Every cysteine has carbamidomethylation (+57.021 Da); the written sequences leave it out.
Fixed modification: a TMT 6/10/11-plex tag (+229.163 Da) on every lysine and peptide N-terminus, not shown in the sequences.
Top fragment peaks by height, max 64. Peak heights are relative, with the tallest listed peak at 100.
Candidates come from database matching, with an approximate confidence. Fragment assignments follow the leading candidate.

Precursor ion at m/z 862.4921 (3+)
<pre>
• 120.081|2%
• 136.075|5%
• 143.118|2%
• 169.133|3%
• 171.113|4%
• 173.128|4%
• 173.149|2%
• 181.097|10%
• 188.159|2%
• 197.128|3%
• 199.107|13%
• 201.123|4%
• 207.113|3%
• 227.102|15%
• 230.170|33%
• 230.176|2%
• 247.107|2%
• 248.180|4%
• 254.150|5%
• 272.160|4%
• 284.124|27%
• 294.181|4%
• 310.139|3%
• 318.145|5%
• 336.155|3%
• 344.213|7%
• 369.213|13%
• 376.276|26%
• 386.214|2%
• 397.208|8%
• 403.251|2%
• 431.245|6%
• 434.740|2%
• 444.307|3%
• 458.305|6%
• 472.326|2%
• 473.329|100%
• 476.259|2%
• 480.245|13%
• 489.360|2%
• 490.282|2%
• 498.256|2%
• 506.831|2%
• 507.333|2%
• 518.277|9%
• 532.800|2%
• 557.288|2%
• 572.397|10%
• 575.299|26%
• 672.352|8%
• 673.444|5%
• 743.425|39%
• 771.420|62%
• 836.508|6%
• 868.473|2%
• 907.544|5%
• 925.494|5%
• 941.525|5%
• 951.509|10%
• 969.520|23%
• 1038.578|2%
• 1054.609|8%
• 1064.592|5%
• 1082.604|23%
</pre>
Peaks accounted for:
mz,ion
136.075,Y immonium
143.118,GI-CO internal
169.133,PV-CO internal
171.113,GI internal
173.128,TV-CO internal
181.097,PT-H2O internal
197.128,PV internal
199.107,PT internal
201.123,TV internal
227.102,PE internal
230.170,intact tag
254.150,GPV internal
272.160,GIT internal
284.124,PEG internal
294.181,PVP internal
318.145,AYT-H2O internal
336.155,AYT internal
344.213,b1
376.276,y1
397.208,LPEG internal
403.251,a2
431.245,b2
473.329,y2
490.282,a3
498.256,PEGIT internal
518.277,b3
557.288,b4-H2O
572.397,y3
575.299,b4
672.352,b5
673.444,y4
743.425,y12-H2O^2+
771.420,b6
836.508,y5
868.473,b7
907.544,y6
941.525,a8
951.509,b8-H2O
969.520,b8
1054.609,a9
1064.592,b9-H2O
1082.604,b9
Candidate sequences:
1. NSSGPVPTLPEGITVAYTVPK	99%
Formula: C112[13C]8H195N25[15N]2O35; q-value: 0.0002; Observed mass: 2584.454 Da; Residues the ladder does not order: P10-V15

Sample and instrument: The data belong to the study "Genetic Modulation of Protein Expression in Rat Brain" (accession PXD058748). The sample was obtained from Rattus norvegicus. Conditions of this sample: material: whole brain. Cleavage enzyme: trypsin. Note that the data were acquired on Orbitrap Fusion with HCD fragmentation.